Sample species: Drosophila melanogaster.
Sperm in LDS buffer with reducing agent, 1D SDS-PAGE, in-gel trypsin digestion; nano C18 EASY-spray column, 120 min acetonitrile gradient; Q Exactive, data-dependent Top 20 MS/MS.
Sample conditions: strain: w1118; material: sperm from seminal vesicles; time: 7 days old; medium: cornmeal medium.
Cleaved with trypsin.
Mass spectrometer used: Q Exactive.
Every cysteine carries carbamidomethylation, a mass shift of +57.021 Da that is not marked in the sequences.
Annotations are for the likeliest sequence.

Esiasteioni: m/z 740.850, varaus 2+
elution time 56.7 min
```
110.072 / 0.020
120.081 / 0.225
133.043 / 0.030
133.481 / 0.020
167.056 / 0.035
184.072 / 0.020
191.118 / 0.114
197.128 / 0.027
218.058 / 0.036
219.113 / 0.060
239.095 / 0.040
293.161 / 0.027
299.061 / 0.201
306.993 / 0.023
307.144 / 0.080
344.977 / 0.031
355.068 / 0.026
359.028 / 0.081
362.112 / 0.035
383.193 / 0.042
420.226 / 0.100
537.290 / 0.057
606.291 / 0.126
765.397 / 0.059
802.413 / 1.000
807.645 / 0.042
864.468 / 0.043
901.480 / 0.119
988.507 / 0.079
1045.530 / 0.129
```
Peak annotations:
307.144 → y2 +CK
420.226 → y3 +L
606.291 → y5 +GE
802.413 → y7 +PV
901.480 → y8 +V
988.507 → y9 +S
1045.530 → y10 +G
219.113 → b2 +FA
191.118 → a2
197.128 → internal-VP
218.058 → internal-GC
362.112 → internal-GCGS
383.193 → internal-PVGE
120.081 → Imm-F
133.043 → Imm-C(cam)
Sequence: FAGCGSVPVGELCK
Reliability: 99%
PTMs: only the fixed ones
Formula: C63H101N17O20S2
Intensity explained: 75%
Observed mass: 1479.685 Da
Residues the ladder does not order: F1-A2, G3-C4, P8-V9, G10-E11, C13-K14